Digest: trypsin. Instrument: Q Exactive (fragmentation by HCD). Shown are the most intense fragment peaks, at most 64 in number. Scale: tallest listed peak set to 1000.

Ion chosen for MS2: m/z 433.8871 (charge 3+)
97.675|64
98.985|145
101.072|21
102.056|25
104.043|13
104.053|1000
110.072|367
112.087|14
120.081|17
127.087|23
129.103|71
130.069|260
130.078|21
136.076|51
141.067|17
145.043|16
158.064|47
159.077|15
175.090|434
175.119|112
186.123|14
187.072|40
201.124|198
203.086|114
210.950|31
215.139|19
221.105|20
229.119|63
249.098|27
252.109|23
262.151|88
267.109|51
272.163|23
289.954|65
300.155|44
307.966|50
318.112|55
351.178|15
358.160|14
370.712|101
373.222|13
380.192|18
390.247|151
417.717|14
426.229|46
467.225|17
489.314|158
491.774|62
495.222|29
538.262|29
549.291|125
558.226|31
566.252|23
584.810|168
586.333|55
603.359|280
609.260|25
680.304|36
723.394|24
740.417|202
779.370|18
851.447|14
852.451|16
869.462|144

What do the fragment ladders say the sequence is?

In neutral form, the 3+ precursor at m/z 433.8871 has a mass of 1298.639 Da.

y-ion ladder, read starting at the C-terminus, from H2O plus a proton (19.018):
y1 175.119: +156.101 = R
y2 262.151: +87.032 = S
y3 390.247: +128.096 = K
y4 489.314: +99.067 = V
y5 603.359: +114.045 = N
y6 740.417: +137.058 = H
y7 869.462: +129.045 = E
Mass difference, last y ion to MH+: 430.18 = a stretch of undetermined residues

b ions, from the N-terminus, starting at a proton (1.007):
b2 203.086: +202.079 = a gap (could be A + M, or D + S, or T + T, in either order)
b3 318.112: +115.026 = D

Joining the ladders at b 318.112 and y 869.462: 113.08 = L/I

So far the sequence reads {202.079}DLEHNVKSR, with masses in place of the unread parts. L is written for L/I.

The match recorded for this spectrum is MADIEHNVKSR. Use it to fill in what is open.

MA weighs 202.078, for the gap of 202.079.
The whole peptide comes to 1298.640 Da, against 1298.639 measured.

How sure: 99%
Peak annotations: {"102.056": "E immonium", "104.053": "M immonium", "110.072": "H immonium", "112.087": "R-NH3 immonium", "159.077": "int AD-CO", "175.090": "a2", "175.119": "y1", "187.072": "int AD", "201.124": "int DI-CO", "203.086": "b2", "229.119": "int DI", "249.098": "int EH-H2O", "252.109": "int HN", "262.151": "y2", "267.109": "int EH", "300.155": "int ADI", "318.112": "b3", "351.178": "int HNV", "358.160": "int DIE", "370.712": "y6++", "373.222": "y3-NH3", "380.192": "int IEH", "390.247": "y3", "426.229": "y7-H2O++", "489.314": "y4", "491.774": "y8++", "495.222": "int DIEH", "549.291": "y9++", "584.810": "y10++", "586.333": "y5-NH3", "603.359": "y5", "723.394": "y6-NH3", "740.417": "y6", "851.447": "y7-H2O", "869.462": "y7"}